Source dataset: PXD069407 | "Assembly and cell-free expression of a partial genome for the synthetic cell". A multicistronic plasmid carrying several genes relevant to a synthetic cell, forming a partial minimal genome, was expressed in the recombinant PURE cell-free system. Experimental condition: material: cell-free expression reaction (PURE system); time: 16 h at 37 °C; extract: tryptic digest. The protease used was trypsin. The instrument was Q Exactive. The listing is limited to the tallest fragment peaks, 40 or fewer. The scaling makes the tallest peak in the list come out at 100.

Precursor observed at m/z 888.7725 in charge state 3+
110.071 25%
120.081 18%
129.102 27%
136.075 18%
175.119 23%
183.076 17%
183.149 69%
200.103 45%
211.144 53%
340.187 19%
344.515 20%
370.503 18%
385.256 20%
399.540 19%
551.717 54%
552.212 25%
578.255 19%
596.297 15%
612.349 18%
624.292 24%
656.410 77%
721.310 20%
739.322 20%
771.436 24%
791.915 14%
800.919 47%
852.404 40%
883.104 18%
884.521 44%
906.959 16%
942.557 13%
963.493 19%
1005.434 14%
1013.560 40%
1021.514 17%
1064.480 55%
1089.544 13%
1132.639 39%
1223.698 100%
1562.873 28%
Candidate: AQCLAHDLPDPLEPLEIDGTLLPR and a calcium ion in place of two protons (+37.947 Da), position not fixed by the fragments
Estimated probability: 0.90
Protein: Glycerol-3-phosphate acyltransferase (plsB, P58130)
Protein positions: 58-81
Peak annotations:
| m/z | ion |
|---|---|
| 110.071 | Imm-H |
| 175.119 | y1 |
| 183.076 | b2-NH3 |
| 183.149 | int(LP-CO) |
| 200.103 | b2 |
| 211.144 | int(LP) |
| 340.187 | int(PLE) |
| 385.256 | y3 |
| 551.717 | b10^2+ |
| 596.297 | a6 |
| 612.349 | y11^2+ |
| 624.292 | b6 |
| 656.410 | y6 |
| 721.310 | b13^2+ |
| 739.322 | b7 |
| 771.436 | y7 |
| 852.404 | b8 |
| 883.104 | p-NH3^3+ |
| 884.521 | y8 |
| 906.959 | y16^2+ |
| 963.493 | y17^2+ |
| 1013.560 | y9 |
| 1089.544 | y19^2+ |
| 1223.698 | y11 |
| 1562.873 | y14 |